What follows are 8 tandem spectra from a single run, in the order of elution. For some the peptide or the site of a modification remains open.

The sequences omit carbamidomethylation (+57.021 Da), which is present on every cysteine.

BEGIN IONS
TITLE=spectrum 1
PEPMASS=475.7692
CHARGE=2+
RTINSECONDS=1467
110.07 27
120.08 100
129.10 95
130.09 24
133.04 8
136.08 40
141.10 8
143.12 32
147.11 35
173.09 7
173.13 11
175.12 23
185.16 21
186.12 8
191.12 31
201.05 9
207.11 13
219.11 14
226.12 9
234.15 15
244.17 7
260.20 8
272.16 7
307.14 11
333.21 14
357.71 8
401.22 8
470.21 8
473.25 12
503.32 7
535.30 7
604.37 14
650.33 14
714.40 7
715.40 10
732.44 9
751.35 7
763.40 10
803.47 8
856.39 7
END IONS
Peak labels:
y1 +K: 147.11
y2 +S: 234.15
y3 +V: 333.21
y5 +AV: 503.32
y6 +T: 604.37
y8 +AQ: 803.47
b2 +FA: 219.11
y1-H2O: 129.10
y1-NH3: 130.09
y7-NH3: 715.40
y7-H2O^2: 357.71
a2: 191.12
immonium F: 120.08
Sequence: FAQTAVVSK (prob. 0.99)
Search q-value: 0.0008
Protein's organism: Tenebrio molitor

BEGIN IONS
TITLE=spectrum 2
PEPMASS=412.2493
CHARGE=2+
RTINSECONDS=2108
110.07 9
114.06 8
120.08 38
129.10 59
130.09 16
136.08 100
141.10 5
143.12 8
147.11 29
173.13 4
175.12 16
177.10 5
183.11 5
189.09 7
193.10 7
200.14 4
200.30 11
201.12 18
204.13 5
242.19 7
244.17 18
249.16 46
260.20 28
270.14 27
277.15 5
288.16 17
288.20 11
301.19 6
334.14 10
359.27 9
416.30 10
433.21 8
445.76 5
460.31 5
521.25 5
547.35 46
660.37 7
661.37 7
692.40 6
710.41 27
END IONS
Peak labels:
y1 +K: 147.11
y2 +L: 260.20
y3 +V: 359.27
y4 +T: 460.31
y5 +S: 547.35
y6 +Y: 710.41
b2 +LY: 277.15
y1-H2O: 129.10
y1-NH3: 130.09
y2-H2O: 242.19
y6-H2O: 692.40
a2: 249.16
internal TV-CO: 173.13
internal TV-H2O: 183.11
internal ST: 189.09
internal TV: 201.12
internal STV-H2O: 270.14
internal STV: 288.16
immonium Y: 136.08
Sequence: LYSTVLK (prob. 0.99)
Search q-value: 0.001
Protein's organism: Tenebrio molitor

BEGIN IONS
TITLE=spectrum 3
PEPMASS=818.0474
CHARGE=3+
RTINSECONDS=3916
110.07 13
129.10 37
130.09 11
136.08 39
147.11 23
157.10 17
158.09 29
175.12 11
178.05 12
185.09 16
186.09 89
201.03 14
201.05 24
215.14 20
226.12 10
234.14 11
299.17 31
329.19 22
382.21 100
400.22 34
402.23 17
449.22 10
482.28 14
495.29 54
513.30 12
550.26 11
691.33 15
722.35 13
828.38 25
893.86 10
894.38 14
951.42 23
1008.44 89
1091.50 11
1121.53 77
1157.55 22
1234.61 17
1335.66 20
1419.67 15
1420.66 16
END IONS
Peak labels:
y1 +K: 147.11
y2 +S: 234.14
y4 +PA: 402.23
y7 +DSS: 691.33
y8 +H: 828.38
y11 +TEV: 1157.55
y13 +YV: 1419.67
b2 +SP: 185.09
y1-H2O: 129.10
y1-NH3: 130.09
a2: 157.10
immonium H: 110.07
immonium Y: 136.08
y13 iso1: 1420.66
Sequence: SPQGYTDNGIYVTEVHDSSPASK (prob. 0.90)
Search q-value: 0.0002
Protein's organism: Tenebrio molitor

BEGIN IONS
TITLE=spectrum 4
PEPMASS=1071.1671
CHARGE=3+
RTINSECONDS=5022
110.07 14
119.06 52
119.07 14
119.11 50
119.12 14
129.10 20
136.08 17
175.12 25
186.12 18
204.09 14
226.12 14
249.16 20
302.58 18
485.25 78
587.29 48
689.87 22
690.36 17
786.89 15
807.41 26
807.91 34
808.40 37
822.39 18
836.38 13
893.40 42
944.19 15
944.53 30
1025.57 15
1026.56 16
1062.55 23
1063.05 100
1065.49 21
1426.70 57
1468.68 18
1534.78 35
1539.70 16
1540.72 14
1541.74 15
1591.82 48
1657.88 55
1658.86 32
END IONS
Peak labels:
y1 +R: 175.12
y4 +PWE: 587.29
y11: 1426.70
y12 +N: 1540.72
b13^2: 836.38
b14^2 +N: 893.40
a2: 249.16
precursor-NH3^3: 1065.49
immonium H: 110.07
immonium Y: 136.08
y12 iso1: 1541.74
Sequence: YISEDVDRQWNQHNPENEEKIPWER (prob. 0.60)

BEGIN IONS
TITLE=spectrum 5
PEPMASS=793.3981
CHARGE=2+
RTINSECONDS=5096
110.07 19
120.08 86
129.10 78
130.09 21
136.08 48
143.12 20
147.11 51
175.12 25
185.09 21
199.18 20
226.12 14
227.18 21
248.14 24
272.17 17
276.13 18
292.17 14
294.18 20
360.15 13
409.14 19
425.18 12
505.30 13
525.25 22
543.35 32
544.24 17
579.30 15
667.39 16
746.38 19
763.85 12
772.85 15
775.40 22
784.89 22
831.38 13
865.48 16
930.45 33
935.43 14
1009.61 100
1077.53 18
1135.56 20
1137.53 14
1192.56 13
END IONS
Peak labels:
y1 +K: 147.11
y2 +F: 294.18
b7: 831.38
b8 +V: 930.45
b9 +F: 1077.53
y1-H2O: 129.10
y1-NH3: 130.09
precursor-NH3^2: 784.89
immonium F: 120.08
Sequence: RDTVEETVFNTFK (prob. 0.90)
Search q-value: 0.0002

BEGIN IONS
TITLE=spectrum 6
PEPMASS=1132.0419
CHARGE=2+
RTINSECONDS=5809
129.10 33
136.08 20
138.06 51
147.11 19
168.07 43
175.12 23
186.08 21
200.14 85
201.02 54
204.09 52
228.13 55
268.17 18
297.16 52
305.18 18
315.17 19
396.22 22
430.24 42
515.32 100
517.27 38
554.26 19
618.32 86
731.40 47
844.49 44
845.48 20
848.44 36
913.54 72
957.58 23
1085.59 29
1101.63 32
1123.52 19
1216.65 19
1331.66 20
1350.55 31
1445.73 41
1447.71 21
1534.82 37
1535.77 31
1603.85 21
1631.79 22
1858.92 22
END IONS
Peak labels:
y1 +K: 147.11
y3 +GT: 305.18
y5 +PL: 515.32
y9: 913.54
y11 +GD: 1085.59
b11: 1350.55
y1-H2O: 129.10
precursor-NH3^2: 1123.52
Sequence: CCLDKDCLLGDPTSLPLGTK (prob. 0.90)
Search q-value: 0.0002
Protein's organism: Tenebrio molitor

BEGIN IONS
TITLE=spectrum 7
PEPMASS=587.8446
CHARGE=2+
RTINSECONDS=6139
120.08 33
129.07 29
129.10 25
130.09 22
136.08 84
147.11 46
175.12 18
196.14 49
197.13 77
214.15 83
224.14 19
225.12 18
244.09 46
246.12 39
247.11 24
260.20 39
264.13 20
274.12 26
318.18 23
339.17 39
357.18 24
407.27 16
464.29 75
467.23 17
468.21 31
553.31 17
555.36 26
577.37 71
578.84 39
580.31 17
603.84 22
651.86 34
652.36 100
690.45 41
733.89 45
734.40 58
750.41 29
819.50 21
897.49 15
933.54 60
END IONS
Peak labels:
y1 +K: 147.11
y2 +L: 260.20
y3 +F: 407.27
y4 +G: 464.29
y5 +I: 577.37
y6 +I: 690.45
y7 +E: 819.50
y8 +N: 933.54
y1-H2O: 129.10
y1-NH3: 130.09
b2-H2O: 224.14
b2-NH3: 225.12
b3-NH3: 339.17
b4-H2O: 467.23
b4-NH3: 468.21
b5-H2O: 580.31
b7-H2O: 750.41
b8-H2O: 897.49
a2: 214.15
precursor-H2O^2: 578.84
internal NE: 244.09
internal IGF: 318.18
internal INE: 357.18
immonium F: 120.08
Sequence: QINEIIGFLK (prob. 0.99)
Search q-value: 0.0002
Protein's organism: Tenebrio molitor

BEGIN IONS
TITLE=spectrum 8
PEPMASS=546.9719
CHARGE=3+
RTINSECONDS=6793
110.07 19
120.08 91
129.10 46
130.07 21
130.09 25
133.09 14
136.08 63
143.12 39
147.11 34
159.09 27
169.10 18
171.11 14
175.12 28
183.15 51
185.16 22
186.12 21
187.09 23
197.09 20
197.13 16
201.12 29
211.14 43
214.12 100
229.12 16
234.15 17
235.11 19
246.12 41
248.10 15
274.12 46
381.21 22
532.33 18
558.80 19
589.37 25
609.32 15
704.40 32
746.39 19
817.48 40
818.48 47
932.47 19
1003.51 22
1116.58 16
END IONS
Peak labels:
y1 +K: 147.11
y2 +S: 234.15
y3 +F: 381.21
y5 +ID: 609.32
y6 +H: 746.39
y7 +W: 932.47
y8 +A: 1003.51
y9 +L: 1116.58
y9^2: 558.80
b2 +VN: 214.12
y1-H2O: 129.10
y1-NH3: 130.09
y12-H2O^2: 704.40
b2-NH3: 197.09
a2: 186.12
internal PL-CO: 183.15
internal VP: 197.13
internal ID-CO: 201.12
internal PL: 211.14
internal ID: 229.12
internal FS: 235.11
immonium H: 110.07
immonium F: 120.08
immonium W: 159.09
Sequence: VNVPLLAWHIDFSK (prob. 0.99)
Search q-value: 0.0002

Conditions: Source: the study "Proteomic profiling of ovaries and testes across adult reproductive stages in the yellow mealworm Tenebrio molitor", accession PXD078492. The sample was sourced from Tenebrio molitor. Sample conditions: material: ovary; time: 1 days post-eclosion. The proteins underwent trypsin digestion. Peptides were fragmented with HCD and the spectra were recorded on Q Exactive HF.